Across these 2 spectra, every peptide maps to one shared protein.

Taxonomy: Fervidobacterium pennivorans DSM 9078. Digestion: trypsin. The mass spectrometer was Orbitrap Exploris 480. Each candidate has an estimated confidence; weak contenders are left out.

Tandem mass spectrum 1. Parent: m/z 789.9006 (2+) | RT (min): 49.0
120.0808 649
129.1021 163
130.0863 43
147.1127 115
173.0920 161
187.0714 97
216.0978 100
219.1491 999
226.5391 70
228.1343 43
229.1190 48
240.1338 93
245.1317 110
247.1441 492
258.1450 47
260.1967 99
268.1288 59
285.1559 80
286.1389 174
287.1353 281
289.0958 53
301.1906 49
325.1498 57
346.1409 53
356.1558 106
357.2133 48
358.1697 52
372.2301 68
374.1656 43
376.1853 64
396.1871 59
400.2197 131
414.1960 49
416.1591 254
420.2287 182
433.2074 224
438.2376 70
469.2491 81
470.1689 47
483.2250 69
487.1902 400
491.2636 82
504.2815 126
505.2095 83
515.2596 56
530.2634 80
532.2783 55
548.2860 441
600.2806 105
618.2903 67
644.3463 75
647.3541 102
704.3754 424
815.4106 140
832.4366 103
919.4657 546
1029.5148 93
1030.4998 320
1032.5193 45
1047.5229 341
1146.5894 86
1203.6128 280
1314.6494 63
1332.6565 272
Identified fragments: y(1) = 147.1127 | y(2) = 260.1967 | y(3) = 420.2287 | y(4) = 491.2636 | y(5) = 548.2860 | y(6) = 647.3541 | y(7) = 704.3754 | y(8) = 832.4366 | y(9) = 919.4657 | y(10) = 1047.5229 | y(11) = 1146.5894 | y(12) = 1203.6128 | y(13) = 1332.6565 | b(2) = 247.1441 | b(3) = 376.1853 | b(4) = 433.2074 | b(5) = 532.2783 | y(1)-H2O = 129.1021 | y(1)-NH3 = 130.0863 | y(8)-NH3 = 815.4106 | y(10)-H2O = 1029.5148 | y(10)-NH3 = 1030.4998 | y(10)-H2O^2 = 515.2596 | y(13)-H2O = 1314.6494 | a(2) = 219.1491 | a(5) = 504.2815 | int(EG) = 187.0714 | int(QS) = 216.0978 | int(VQ) = 228.1343 | int(VE) = 229.1190 | int(VEG-H2O) = 268.1288 | int(GVQ) = 285.1559 | int(VEG) = 286.1389 | int(GAC[+57.0215]) = 289.0958 | int(EGVQ) = 414.1960 | immonium F = 120.0808
Proposed sequence: FVEGVQSQGVGAC[+57.0215]LK (prob. 0.99)

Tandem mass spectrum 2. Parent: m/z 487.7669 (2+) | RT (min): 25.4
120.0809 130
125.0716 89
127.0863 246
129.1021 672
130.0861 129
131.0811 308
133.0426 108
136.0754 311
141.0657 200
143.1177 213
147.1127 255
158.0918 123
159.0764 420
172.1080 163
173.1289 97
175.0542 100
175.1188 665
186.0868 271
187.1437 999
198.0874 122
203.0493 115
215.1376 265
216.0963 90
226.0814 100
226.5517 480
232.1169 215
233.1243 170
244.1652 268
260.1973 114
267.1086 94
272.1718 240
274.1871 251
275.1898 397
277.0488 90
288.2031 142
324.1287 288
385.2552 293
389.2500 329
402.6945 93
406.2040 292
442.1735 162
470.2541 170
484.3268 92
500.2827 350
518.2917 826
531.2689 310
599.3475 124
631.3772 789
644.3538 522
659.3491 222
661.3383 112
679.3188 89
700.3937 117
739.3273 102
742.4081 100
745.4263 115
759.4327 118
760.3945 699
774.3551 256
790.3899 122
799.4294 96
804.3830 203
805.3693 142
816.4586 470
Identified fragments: y(1) = 175.1188 | y(2) = 288.2031 | y(3) = 389.2500 | y(4) = 518.2917 | y(5) = 631.3772 | y(6) = 759.4327 | y(7) = 816.4586 | b(2) = 159.0764 | b(3) = 216.0963 | y(1)-NH3 = 158.0918 | y(4)-H2O = 500.2827 | y(6)-NH3 = 742.4081 | y(7)-NH3 = 799.4294 | b(2)-H2O = 141.0657 | b(3)-H2O = 198.0874 | a(2) = 131.0811
Proposed sequence: GTGQIETIR (prob. 0.99)

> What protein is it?
Beta-glucosidase-like glycosyl hydrolase (Ferpe_0440, H9UAN7).

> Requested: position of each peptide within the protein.
FVEGVQSQGVGACLK (150-164), GTGQIETIR (358-366).

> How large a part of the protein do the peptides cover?
Sequence coverage: 24/714 residues, 3%.